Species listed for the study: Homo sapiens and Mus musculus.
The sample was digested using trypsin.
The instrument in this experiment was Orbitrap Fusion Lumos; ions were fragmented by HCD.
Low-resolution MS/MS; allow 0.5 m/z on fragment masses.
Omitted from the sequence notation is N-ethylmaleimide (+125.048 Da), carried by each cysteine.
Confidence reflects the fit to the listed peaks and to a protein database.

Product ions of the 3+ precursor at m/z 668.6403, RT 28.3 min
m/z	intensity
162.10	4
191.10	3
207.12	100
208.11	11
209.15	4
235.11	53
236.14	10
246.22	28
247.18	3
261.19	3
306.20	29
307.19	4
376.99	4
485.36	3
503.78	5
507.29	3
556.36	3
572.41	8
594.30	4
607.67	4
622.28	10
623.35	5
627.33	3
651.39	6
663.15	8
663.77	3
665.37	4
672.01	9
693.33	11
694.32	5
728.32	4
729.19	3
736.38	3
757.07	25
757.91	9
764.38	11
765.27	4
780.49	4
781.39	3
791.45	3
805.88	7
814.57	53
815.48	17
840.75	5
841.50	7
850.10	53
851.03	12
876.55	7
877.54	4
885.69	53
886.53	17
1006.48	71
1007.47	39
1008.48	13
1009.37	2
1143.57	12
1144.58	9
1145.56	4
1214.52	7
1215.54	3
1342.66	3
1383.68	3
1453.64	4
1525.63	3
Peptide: SFAAN(+0.98)GIQAHPESSTGSDAR
Certainty: 0.90
Monoisotopic mass: 2002.8981 Da
Mass error: +0.5 ppm
Cleavages seen: 12 of 19
Protein: Deoxynucleotidyltransferase terminal-interacting protein 2 (DNTTIP2, Q5QJE6)
Species: Homo sapiens
Annotated peaks:
207.12,a2
235.11,b2
246.22,y2
306.20,b3
503.78,y10(2+)
572.41,y11(2+)
672.01,y13(2+)
693.33,y7
694.32,y7 iso1
728.32,y14(2+)
757.07,y15(2+)
780.49,y8
814.57,y16(2+)
850.10,y17(2+)
876.55,y18-H2O(2+)
885.69,y18(2+)
1006.48,y10
1007.47,y10 iso1
1143.57,y11
1144.58,y11 iso1
1214.52,y12
1215.54,y12 iso1
1342.66,y13